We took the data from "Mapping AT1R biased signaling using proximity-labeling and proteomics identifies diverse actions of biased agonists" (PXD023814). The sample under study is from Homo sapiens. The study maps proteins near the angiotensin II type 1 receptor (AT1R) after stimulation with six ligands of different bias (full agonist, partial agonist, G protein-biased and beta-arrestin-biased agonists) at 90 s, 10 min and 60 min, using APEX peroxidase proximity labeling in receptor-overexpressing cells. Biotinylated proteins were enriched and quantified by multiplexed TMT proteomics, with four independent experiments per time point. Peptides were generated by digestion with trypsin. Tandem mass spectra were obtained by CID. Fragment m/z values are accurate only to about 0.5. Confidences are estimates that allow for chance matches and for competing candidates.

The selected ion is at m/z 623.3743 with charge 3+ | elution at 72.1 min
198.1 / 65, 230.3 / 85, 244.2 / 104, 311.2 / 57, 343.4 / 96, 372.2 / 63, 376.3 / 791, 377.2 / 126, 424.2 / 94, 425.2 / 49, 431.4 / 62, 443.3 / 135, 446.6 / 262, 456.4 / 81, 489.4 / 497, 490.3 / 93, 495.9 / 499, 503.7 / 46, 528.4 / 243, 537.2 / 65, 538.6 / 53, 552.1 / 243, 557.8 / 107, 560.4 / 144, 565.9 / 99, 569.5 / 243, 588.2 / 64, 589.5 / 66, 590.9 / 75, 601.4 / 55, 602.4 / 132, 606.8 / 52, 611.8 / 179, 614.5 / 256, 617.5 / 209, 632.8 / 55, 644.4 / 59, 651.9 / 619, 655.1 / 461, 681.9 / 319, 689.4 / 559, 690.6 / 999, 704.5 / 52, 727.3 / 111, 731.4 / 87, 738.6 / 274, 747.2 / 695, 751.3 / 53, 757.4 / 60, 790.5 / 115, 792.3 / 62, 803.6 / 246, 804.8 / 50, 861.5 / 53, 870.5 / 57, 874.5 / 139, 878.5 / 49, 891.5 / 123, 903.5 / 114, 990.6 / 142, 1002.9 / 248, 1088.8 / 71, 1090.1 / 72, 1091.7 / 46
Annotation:
244.2 → b3++
376.3 → y1+
377.2 → y1+ 13C
446.6 → b7++
489.4 → y2+
490.3 → y2+ 13C
495.9 → b8++
560.4 → y3+
569.5 → b9++
655.1 → b11++
690.6 → b12++
731.4 → y5+
747.2 → b13++
792.3 → b6+
861.5 → y6-NH3+
878.5 → y6+
891.5 → b7+
990.6 → b8+
Match: (+229.16)-VTGASFVVFNGALK(+229.16) (confidence 90%)
Chemical formula: C82[13C]8H144N18[15N]2O22 | Share of listed intensity explained: 47% | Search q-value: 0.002 | Residues the ladder does not order: V1-G3, A4-F6, N10-G11